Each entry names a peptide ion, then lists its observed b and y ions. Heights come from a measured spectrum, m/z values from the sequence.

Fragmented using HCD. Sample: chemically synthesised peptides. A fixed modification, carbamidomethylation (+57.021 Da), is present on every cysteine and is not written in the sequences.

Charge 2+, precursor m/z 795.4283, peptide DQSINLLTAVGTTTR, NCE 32
mz:175.119 ab:10 assignment:y1
mz:244.093 ab:58 assignment:b2
mz:276.167 ab:4 assignment:y2
mz:331.125 ab:36 assignment:b3
mz:377.214 ab:7 assignment:y3
mz:444.209 ab:4 assignment:b4
mz:478.262 ab:8 assignment:y4
mz:535.283 ab:49 assignment:y5
mz:558.252 ab:7 assignment:b5
mz:634.352 ab:28 assignment:y6
mz:671.336 ab:19 assignment:b6
mz:705.389 ab:40 assignment:y7
mz:784.420 ab:3 assignment:b7
mz:806.437 ab:100 assignment:y8
mz:919.521 ab:88 assignment:y9
mz:1032.605 ab:29 assignment:y10
mz:1146.648 ab:78 assignment:y11
mz:1259.732 ab:11 assignment:y12
mz:1346.764 ab:12 assignment:y13

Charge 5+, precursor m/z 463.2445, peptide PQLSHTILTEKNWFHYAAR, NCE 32
mz:175.119 ab:25 assignment:y1
mz:226.119 ab:33 assignment:b2
mz:240.632 ab:6 assignment:y4^2
mz:246.156 ab:17 assignment:y2
mz:282.150 ab:21 assignment:b5^2
mz:309.161 ab:29 assignment:y5^2
mz:317.193 ab:64 assignment:y3
mz:332.674 ab:29 assignment:b6^2
mz:339.203 ab:8 assignment:b3
mz:382.696 ab:14 assignment:y6^2
mz:389.216 ab:14 assignment:b7^2
mz:398.205 ab:3 assignment:y9^3
mz:426.235 ab:8 assignment:b4
mz:445.758 ab:6 assignment:b8^2
mz:474.902 ab:5 assignment:y11^3
mz:475.735 ab:13 assignment:y7^2
mz:480.257 ab:100 assignment:y4
mz:496.282 ab:2 assignment:b9^2
mz:512.597 ab:7 assignment:y12^3
mz:532.757 ab:23 assignment:y8^2
mz:560.803 ab:2 assignment:b10^2
mz:563.294 ab:10 assignment:b5
mz:583.974 ab:2 assignment:y14^3
mz:596.804 ab:17 assignment:y9^2
mz:617.315 ab:57 assignment:y5
mz:661.325 ab:9 assignment:y10^2
mz:664.341 ab:10 assignment:b6
mz:681.872 ab:2 assignment:b12^2
mz:711.849 ab:16 assignment:y11^2
mz:713.365 ab:3 assignment:b18^3
mz:764.384 ab:36 assignment:y6
mz:768.391 ab:11 assignment:y12^2
mz:777.425 ab:6 assignment:b7
mz:875.457 ab:2 assignment:y14^2
mz:890.509 ab:2 assignment:b8
mz:950.463 ab:15 assignment:y7
mz:1064.506 ab:10 assignment:y8
mz:1192.601 ab:2 assignment:y9

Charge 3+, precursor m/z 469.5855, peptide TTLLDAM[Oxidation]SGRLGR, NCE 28
mz:203.103 ab:20 assignment:b2
mz:316.187 ab:2 assignment:b3
mz:396.711 ab:1 assignment:y7^2
mz:432.229 ab:22 assignment:y8^2
mz:489.743 ab:50 assignment:y9^2
mz:546.285 ab:80 assignment:y10^2
mz:602.827 ab:100 assignment:y11^2
mz:653.351 ab:12 assignment:y12^2

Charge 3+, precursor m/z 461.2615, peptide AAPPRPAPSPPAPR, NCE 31
mz:143.081 ab:10 assignment:b2
mz:175.119 ab:2 assignment:y1
mz:220.634 ab:2 assignment:y4^2
mz:269.161 ab:26 assignment:y5^2
mz:272.172 ab:2 assignment:y2
mz:361.203 ab:1 assignment:y7^2
mz:440.262 ab:35 assignment:y4
mz:523.299 ab:4 assignment:y10^2
mz:537.314 ab:19 assignment:y5
mz:571.825 ab:38 assignment:y11^2
mz:620.352 ab:100 assignment:y12^2
mz:624.346 ab:5 assignment:y6
mz:655.870 ab:2 assignment:y13^2
mz:661.378 ab:2 assignment:b7
mz:721.399 ab:2 assignment:y7
mz:845.463 ab:3 assignment:b9
mz:889.489 ab:5 assignment:y9

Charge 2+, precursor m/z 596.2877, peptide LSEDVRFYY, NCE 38
mz:182.081 ab:17 assignment:y1
mz:201.123 ab:16 assignment:b2
mz:345.145 ab:5 assignment:y2
mz:445.193 ab:2 assignment:b4
mz:648.314 ab:13 assignment:y4
mz:700.362 ab:11 assignment:b6
mz:747.382 ab:100 assignment:y5
mz:847.431 ab:5 assignment:b7
mz:862.409 ab:32 assignment:y6
mz:991.452 ab:32 assignment:y7
mz:1010.494 ab:3 assignment:b8
mz:1078.484 ab:67 assignment:y8

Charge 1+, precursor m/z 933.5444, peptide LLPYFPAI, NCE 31
mz:132.102 ab:1 assignment:y1
mz:203.139 ab:6 assignment:y2
mz:227.175 ab:11 assignment:b2
mz:300.192 ab:100 assignment:y3
mz:324.228 ab:10 assignment:b3
mz:447.260 ab:45 assignment:y4
mz:487.292 ab:6 assignment:b4
mz:634.360 ab:11 assignment:b5
mz:707.376 ab:21 assignment:y6
mz:731.413 ab:2 assignment:b6
mz:820.460 ab:3 assignment:y7

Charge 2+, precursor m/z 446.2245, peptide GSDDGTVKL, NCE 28
mz:132.102 ab:27 assignment:y1
mz:145.061 ab:57 assignment:b2
mz:260.088 ab:11 assignment:b3
mz:260.197 ab:76 assignment:y2
mz:359.265 ab:19 assignment:y3
mz:374.198 ab:3 assignment:y7^2
mz:375.115 ab:12 assignment:b4
mz:380.677 ab:4 assignment:b8^2
mz:417.714 ab:9 assignment:y8^2
mz:432.136 ab:2 assignment:b5
mz:460.313 ab:10 assignment:y4
mz:517.334 ab:59 assignment:y5
mz:533.184 ab:6 assignment:b6
mz:632.252 ab:7 assignment:b7
mz:632.361 ab:59 assignment:y6
mz:747.388 ab:100 assignment:y7
mz:760.347 ab:2 assignment:b8

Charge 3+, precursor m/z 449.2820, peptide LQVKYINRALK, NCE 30
mz:147.113 ab:21 assignment:y1
mz:242.150 ab:55 assignment:b2
mz:260.197 ab:4 assignment:y2
mz:331.234 ab:4 assignment:y3
mz:341.218 ab:6 assignment:b3
mz:357.735 ab:3 assignment:y6^2
mz:439.266 ab:21 assignment:y7^2
mz:503.314 ab:54 assignment:y8^2
mz:508.306 ab:4 assignment:b8^2
mz:543.825 ab:14 assignment:b9^2
mz:552.848 ab:100 assignment:y9^2
mz:600.367 ab:12 assignment:b10^2
mz:601.378 ab:17 assignment:y5
mz:616.877 ab:38 assignment:y10^2
mz:632.377 ab:3 assignment:b5
mz:714.462 ab:21 assignment:y6
mz:859.504 ab:8 assignment:b7
mz:877.525 ab:51 assignment:y7
mz:1005.620 ab:9 assignment:y8

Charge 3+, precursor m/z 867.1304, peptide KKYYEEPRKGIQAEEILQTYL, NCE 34
mz:129.102 ab:95 assignment:b2^2
mz:132.102 ab:14 assignment:y1
mz:257.197 ab:35 assignment:b2
mz:292.166 ab:5 assignment:b4^2
mz:295.165 ab:84 assignment:y2
mz:396.213 ab:9 assignment:y3
mz:420.261 ab:24 assignment:b3
mz:524.271 ab:4 assignment:y4
mz:583.324 ab:13 assignment:b4
mz:696.885 ab:8 assignment:b11^2
mz:712.366 ab:14 assignment:b5
mz:753.414 ab:4 assignment:y13^2
mz:760.915 ab:12 assignment:b12^2
mz:796.433 ab:11 assignment:b13^2
mz:841.409 ab:24 assignment:b6
mz:860.954 ab:15 assignment:b14^2
mz:925.476 ab:100 assignment:b15^2
mz:982.018 ab:73 assignment:b16^2
mz:1038.560 ab:48 assignment:b17^2
mz:1102.589 ab:24 assignment:b18^2
mz:1153.113 ab:10 assignment:b19^2

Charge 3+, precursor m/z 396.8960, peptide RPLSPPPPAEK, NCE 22
mz:147.113 ab:2 assignment:y1
mz:227.642 ab:2 assignment:b4^2
mz:254.161 ab:5 assignment:b2
mz:271.153 ab:3 assignment:y5^2
mz:276.169 ab:39 assignment:b5^2
mz:319.679 ab:10 assignment:y6^2
mz:324.695 ab:11 assignment:b6^2
mz:347.193 ab:2 assignment:y3
mz:367.245 ab:11 assignment:b3
mz:368.205 ab:59 assignment:y7^2
mz:373.221 ab:2 assignment:b7^2
mz:444.245 ab:35 assignment:y4
mz:454.277 ab:100 assignment:b4
mz:541.298 ab:90 assignment:y5
mz:551.330 ab:4 assignment:b5
mz:638.351 ab:51 assignment:y6
mz:648.383 ab:1 assignment:b6
mz:735.404 ab:8 assignment:y7